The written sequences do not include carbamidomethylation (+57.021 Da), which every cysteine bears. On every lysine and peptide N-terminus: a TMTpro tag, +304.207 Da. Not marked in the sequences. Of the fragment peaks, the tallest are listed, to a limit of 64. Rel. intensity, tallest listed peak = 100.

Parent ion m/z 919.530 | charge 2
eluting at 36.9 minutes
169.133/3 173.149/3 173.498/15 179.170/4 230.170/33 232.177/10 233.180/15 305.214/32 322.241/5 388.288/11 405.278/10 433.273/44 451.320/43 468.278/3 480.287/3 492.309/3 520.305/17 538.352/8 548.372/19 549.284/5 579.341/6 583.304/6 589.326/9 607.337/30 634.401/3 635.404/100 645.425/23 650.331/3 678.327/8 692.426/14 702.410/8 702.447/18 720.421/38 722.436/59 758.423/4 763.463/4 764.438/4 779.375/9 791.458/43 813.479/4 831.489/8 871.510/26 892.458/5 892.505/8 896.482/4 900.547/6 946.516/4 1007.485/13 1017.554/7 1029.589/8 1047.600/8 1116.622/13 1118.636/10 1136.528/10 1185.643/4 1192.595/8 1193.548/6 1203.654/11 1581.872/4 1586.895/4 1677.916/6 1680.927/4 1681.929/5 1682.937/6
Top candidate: QSSLAEPVSPSK
How sure: high, 99%
Mods: only the fixed ones
Elemental formula: C68[13C]14H138N16[15N]4O26
Intensity explained: 61%
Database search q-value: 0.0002
Precursor neutral mass: 1837.045 Da
Order taken from the database: E6-P7
Peaks accounted for: 305.214 [intact tag], 405.278 [a1], 433.273 [b1], 451.320 [y1], 492.309 [a2], 520.305 [b2], 538.352 [y2], 579.341 [a3], 589.326 [b3-H2O], 607.337 [b3], 635.404 [y3], 692.426 [a4], 702.410 [b4-H2O], 720.421 [b4], 722.436 [y4], 763.463 [a5], 791.458 [b5], 900.547 [y6-H2O], 1017.554 [b7], 1029.589 [y7-H2O], 1047.600 [y7], 1116.622 [b8], 1118.636 [y8], 1185.643 [b9-H2O], 1203.654 [b9]

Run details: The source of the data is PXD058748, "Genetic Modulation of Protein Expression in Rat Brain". In terms of species, the sample is from Rattus norvegicus. Conditions of this sample: material: whole brain. Proteolysis: trypsin. MS2 spectra: HCD, acquired on Orbitrap Fusion.